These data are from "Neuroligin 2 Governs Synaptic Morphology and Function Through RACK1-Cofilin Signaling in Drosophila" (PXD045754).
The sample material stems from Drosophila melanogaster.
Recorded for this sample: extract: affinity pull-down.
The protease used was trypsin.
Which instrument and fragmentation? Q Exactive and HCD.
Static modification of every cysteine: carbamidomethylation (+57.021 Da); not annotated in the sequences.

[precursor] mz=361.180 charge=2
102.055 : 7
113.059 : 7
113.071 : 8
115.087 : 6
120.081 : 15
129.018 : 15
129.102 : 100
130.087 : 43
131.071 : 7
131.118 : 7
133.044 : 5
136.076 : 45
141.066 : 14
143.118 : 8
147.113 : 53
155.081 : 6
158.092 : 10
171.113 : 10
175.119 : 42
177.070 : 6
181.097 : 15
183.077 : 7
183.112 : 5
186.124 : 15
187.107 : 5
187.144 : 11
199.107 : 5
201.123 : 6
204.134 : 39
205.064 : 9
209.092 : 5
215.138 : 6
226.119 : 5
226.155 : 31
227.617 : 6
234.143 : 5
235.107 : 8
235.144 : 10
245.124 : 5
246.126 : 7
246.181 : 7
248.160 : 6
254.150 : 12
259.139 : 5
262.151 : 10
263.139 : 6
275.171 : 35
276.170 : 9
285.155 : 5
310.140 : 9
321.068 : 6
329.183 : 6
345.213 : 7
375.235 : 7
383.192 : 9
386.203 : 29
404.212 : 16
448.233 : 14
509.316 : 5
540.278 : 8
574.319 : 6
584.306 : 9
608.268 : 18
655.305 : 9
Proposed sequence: M[Oxidation]GLEAGK, confident, 99%
PTMs: oxidation on M1
Molecular formula: C29H52N8O11S
Share of listed intensity explained: 46%
Bonds covered: 6 of 6
Observed mass: 720.345 Da
Residues the ladder does not order: none
Annotation: 102.055 E immonium; 129.102 y1-H2O; 130.087 y1-NH3; 141.066 b2-CH4SO; 147.113 y1; 177.070 a2; 186.124 y2-H2O; 187.107 y2-NH3; 204.134 y2; 205.064 b2; 254.150 b3-CH4SO; 275.171 y3; 329.183 precursor-CH4SO^2; 383.192 b4-CH4SO; 386.203 y4-H2O; 404.212 y4; 574.319 y6